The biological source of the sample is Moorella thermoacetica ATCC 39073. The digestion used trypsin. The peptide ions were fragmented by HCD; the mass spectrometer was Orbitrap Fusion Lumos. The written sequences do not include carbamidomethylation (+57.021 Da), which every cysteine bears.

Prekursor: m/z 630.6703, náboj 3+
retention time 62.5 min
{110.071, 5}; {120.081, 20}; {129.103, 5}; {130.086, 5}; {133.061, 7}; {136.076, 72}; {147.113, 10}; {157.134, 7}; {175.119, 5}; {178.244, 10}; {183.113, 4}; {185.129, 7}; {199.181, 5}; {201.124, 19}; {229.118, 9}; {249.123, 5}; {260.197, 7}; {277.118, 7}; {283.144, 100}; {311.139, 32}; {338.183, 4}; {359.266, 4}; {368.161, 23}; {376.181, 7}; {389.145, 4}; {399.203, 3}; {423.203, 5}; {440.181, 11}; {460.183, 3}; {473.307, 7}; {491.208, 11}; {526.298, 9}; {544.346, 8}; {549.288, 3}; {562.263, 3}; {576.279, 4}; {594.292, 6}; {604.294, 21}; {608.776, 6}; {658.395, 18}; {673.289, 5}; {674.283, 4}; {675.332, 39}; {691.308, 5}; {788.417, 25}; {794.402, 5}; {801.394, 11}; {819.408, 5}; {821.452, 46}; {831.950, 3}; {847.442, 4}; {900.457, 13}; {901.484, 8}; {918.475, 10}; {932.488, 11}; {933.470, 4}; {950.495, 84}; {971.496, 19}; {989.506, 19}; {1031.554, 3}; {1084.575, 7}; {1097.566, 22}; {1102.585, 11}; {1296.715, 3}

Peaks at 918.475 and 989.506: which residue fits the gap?
The observed gap, 71.031, agrees with the residue mass of alanine (A), 71.037.

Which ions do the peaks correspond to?
y1 (147.11), y3 (376.18), y4 (491.21), y5 (604.29), y6 (675.33), y7 (788.42), y8 (901.48), y13 (1296.72), b2 (229.12), b5 (594.29), b8 (819.41), b9 (918.48), b10 (989.51), b11 (1102.59), y1-H2O (129.10), y1-NH3 (130.09), b5-H2O (576.28), b8-H2O (801.39), b9-H2O (900.46), b10-H2O (971.50), b11-H2O (1084.58), a2 (201.12), immonium H (110.07)

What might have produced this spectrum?
EVVEHPGAVAIIALDNDK [very high]
Apparently also in the isolation window: YFEYNANVLK, 2+, precursor 630.82. Ions: y2 (260.20), b2 (311.14), y3 (359.27), b3 (440.18), y4 (473.31), y5 (544.35), y7 (821.45), y8 (950.50), y9 (1097.57)